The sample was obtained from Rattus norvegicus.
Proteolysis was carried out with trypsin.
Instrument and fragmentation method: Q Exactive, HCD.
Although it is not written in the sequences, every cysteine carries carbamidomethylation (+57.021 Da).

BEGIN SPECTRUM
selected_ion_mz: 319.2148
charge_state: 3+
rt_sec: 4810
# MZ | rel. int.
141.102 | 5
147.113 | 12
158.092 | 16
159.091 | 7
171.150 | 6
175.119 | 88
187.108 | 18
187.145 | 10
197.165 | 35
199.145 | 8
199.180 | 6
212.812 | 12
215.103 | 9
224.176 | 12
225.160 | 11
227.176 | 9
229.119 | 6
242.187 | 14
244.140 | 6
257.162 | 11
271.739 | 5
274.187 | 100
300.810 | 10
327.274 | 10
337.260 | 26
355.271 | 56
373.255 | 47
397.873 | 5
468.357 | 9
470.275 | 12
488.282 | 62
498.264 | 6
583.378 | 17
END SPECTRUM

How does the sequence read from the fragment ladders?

Neutral mass 954.623 Da (precursor m/z 319.2148, 3+).

y ladder, starting at 19.018 for water plus a proton, read from the C-terminus:
y1 175.119: +156.101 = R
y2 274.187: +99.068 = V
y3 373.255: +99.068 = V
y4 488.282: +115.027 = D
What is left from the last y ion to MH+: 467.35 = a gap that this step does not resolve

b-ion ladder, read starting at the N-terminus, from a single proton (1.007):
b2 242.187: +241.180 = a gap, perhaps K + L/I
b3 355.271: +113.084 = L/I
b4 468.357: +113.086 = L/I
b5 583.378: +115.021 = D
From the last b ion to the whole peptide (MH+ - H2O): 354.24 = a gap that this step does not resolve

Together the steps give (241.180 Da)LLDVVR, with each open stretch written as its mass. Read L as L or I.

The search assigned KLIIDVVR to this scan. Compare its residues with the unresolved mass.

241.180: KL, 241.179 by calculation
Peptide mass: 954.623 Da (calculated).

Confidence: secure
What each peak is:
158.092,y1-17
171.150,int(VV-28)
175.119,y1
187.108,int(DV-28)
199.145,int(VV)
199.180,int(LI-28)
215.103,int(DV)
224.176,b2-18
225.160,b2-17
227.176,int(LI)
229.119,int(ID)
242.187,b2
257.162,y2-17
274.187,y2
327.274,a3
337.260,b3-18
355.271,b3
373.255,y3
468.357,b4
470.275,y4-18
488.282,y4
583.378,b5